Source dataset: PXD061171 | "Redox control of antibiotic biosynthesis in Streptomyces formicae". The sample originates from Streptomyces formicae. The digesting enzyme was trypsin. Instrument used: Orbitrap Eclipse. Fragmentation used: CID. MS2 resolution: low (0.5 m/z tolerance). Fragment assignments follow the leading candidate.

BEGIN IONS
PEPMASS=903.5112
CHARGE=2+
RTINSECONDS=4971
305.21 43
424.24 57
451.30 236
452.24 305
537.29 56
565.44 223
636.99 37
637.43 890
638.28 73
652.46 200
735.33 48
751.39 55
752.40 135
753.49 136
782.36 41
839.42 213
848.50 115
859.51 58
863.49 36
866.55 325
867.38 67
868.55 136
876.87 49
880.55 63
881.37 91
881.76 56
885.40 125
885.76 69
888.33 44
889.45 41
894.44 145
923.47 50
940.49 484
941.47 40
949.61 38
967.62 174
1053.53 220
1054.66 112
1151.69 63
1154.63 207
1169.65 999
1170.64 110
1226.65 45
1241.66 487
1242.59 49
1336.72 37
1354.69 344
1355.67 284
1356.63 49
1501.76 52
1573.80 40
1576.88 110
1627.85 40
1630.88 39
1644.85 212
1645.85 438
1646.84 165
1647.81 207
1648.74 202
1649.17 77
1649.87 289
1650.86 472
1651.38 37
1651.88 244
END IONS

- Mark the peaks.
  451.30,y1 +K(+304.21)
637.43,y3 +GE
752.40,y4 +D
839.42,y5 +S
940.49,y6 +T
1053.53,y7 +L
1154.63,y8 +T
1241.66,y9 +S
1354.69,y10 +L
452.24,b1 +(+304.21)-F
565.44,b2 +L
652.46,b3 +S
753.49,b4 +T
866.55,b5 +L
967.62,b6 +T
1054.66,b7 +S
1169.65,b8 +D
1226.65,b9 +G
923.47,y6-NH3
1336.72,y10-H2O
848.50,b5-H2O
949.61,b6-H2O
1151.69,b8-H2O
424.24,a1
537.29,a2
894.44,precursor-H2O^2
638.28,y3 isotope
867.38,b5 isotope
941.47,y6 isotope
1170.64,b8 isotope
1242.59,y9 isotope

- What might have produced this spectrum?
  (+304.21)-FLSTLTSDGEK(+304.21)
Conf.: 99%

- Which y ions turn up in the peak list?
  y1, y3, y4, y5, y6, y7, y8, y9 and y10.

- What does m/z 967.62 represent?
  The ion at m/z 967.62 is b6, corresponding to the first 6 residues (FLSTLT), charge 1+.

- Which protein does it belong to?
  Iron(III) dicitrate transport system, periplasmic iron-binding protein FecB (KY5_3421, A0A291Q9R6), residues 269 to 279.